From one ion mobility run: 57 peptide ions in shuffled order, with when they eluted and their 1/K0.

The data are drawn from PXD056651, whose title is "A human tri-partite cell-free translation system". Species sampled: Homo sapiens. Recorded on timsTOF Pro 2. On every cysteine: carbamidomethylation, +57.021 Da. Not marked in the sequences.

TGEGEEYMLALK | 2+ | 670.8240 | 65.4 min | 0.976
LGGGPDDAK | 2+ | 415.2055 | 10.8 min | 0.724
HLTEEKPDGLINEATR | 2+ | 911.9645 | 39.4 min | 1.112
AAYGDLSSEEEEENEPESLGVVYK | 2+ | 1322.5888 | 71.1 min | 1.296
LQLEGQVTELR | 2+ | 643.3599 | 59.8 min | 0.932
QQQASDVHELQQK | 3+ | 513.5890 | 15.4 min | 0.789
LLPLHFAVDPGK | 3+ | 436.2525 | 74.4 min | 0.827
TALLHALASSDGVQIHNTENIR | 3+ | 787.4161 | 61.5 min | 1.044
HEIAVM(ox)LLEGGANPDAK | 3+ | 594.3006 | 60.8 min | 0.912
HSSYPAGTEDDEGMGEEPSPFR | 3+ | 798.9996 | 51.4 min | 0.911
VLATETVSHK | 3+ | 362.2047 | 16.2 min | 0.692
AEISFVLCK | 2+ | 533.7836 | 68.1 min | 0.855
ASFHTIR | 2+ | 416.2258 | 16.6 min | 0.769
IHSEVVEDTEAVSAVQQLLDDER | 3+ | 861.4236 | 94.8 min | 0.971
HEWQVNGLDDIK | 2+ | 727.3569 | 56.0 min | 1.037
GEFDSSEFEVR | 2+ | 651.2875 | 57.3 min | 0.954
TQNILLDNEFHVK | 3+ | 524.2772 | 65.6 min | 0.818
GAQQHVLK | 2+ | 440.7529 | 9.2 min | 0.795
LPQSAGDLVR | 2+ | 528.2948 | 43.5 min | 0.841
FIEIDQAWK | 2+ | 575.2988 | 73.1 min | 0.869
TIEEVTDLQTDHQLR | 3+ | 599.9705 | 51.9 min | 0.851
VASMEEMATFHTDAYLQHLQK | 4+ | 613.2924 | 72.1 min | 0.868
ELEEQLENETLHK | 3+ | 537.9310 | 47.2 min | 0.800
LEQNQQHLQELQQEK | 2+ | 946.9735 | 27.1 min | 1.121
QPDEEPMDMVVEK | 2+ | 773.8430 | 58.4 min | 0.999
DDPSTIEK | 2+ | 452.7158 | 15.0 min | 0.766
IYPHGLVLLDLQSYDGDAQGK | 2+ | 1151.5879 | 88.6 min | 1.249
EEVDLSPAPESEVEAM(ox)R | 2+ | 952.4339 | 55.6 min | 1.110
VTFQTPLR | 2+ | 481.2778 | 53.4 min | 0.807
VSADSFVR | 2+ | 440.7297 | 36.6 min | 0.774
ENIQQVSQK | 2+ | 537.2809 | 15.5 min | 0.845
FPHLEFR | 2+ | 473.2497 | 56.5 min | 0.798
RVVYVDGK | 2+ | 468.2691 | 15.5 min | 0.819
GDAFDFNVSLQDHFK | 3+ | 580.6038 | 79.3 min | 0.792
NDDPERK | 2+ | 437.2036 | 1.2 min | 0.736
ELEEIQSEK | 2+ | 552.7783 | 25.5 min | 0.865
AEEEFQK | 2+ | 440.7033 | 13.4 min | 0.775
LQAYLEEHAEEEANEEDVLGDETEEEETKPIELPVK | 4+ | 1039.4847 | 80.0 min | 1.132
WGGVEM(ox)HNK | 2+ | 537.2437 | 13.4 min | 0.842
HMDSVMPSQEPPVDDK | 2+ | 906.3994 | 42.0 min | 1.094
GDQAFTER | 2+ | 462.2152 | 16.8 min | 0.794
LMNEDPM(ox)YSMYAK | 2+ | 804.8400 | 52.6 min | 1.025
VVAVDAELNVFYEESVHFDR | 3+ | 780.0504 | 98.5 min | 0.997
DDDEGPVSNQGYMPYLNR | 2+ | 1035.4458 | 71.3 min | 1.147
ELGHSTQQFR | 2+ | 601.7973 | 17.5 min | 0.878
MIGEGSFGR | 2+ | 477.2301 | 39.9 min | 0.808
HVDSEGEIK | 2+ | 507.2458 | 9.9 min | 0.844
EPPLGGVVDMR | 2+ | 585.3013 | 63.7 min | 0.904
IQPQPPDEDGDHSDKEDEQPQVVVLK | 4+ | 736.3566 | 52.4 min | 0.972
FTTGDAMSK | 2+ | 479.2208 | 22.1 min | 0.796
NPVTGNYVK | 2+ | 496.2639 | 26.0 min | 0.801
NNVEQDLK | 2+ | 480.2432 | 18.7 min | 0.823
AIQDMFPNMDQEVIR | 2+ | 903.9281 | 87.7 min | 1.119
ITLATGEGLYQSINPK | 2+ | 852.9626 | 74.9 min | 1.102
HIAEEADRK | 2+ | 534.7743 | 8.8 min | 0.856
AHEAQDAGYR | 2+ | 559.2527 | 8.9 min | 0.841
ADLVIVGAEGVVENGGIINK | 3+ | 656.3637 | 90.0 min | 0.931